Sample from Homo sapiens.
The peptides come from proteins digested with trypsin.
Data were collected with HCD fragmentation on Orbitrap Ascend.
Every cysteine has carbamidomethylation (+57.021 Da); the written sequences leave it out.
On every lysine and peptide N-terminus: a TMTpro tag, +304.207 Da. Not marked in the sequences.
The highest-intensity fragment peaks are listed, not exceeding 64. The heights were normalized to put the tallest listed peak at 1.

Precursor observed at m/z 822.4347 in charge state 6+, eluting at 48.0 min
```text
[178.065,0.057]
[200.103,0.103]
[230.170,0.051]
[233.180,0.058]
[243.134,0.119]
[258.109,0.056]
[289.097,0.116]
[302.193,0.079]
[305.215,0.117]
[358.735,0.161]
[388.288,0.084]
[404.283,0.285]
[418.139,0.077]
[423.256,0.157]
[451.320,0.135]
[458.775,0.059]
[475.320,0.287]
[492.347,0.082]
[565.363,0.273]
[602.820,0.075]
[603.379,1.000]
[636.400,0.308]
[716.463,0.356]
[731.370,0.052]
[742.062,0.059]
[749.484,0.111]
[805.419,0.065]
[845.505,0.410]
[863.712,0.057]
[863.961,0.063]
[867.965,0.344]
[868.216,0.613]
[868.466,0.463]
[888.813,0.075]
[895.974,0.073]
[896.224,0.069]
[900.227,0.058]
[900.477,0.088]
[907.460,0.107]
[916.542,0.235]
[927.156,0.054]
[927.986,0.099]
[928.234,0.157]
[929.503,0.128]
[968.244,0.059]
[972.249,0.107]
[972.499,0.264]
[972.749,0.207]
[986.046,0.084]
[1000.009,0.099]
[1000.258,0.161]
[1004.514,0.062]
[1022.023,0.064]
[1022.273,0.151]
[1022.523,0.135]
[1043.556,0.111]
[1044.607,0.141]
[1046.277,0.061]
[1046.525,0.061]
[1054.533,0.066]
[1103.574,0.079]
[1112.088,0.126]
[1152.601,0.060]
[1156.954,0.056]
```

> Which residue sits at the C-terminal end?
It is lysine (K).

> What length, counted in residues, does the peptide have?
It contains 32 residues.

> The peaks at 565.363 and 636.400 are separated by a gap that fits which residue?
The gap equals 71.037 and corresponds to alanine (A), which has a residue mass of 71.037.

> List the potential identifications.
1. VAQLEAQCQEPCKDTVQIHDITGKDCQDIANK, probability 99%

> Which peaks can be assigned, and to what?
int AQ 200.103
int LE 243.134
int QE 258.109
int QC 289.097
whole tag 305.215
b1 404.283
int CQE 418.139
y1 451.320
b2 475.320
y2 565.363
b3 603.379
y3 636.400
b4 716.463
y4 749.484
int PCKD 805.419
b5 845.505
y18^3+ 888.813
b6 916.542
y19^3+ 927.156
y11^2+ 929.503
y12^2+ 986.046
y13^2+ 1043.556
b7 1044.607
y14-17^2+ 1103.574
y14^2+ 1112.088
y7 1152.601
y22^3+ 1156.954

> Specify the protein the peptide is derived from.
Fibrinogen gamma chain (FGG, P02679), residues 154 to 185.

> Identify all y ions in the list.
y1, y2, y3, y4, y7, y11, y12, y13, y14, y18, y19 and y22.

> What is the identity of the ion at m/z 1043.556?
The peak at m/z 1043.556 belongs to y13^2+, i.e. the last 13 residues (DITGKDCQDIANK), charge 2+.

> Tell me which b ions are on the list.
b1, b2, b3, b4, b5, b6 and b7.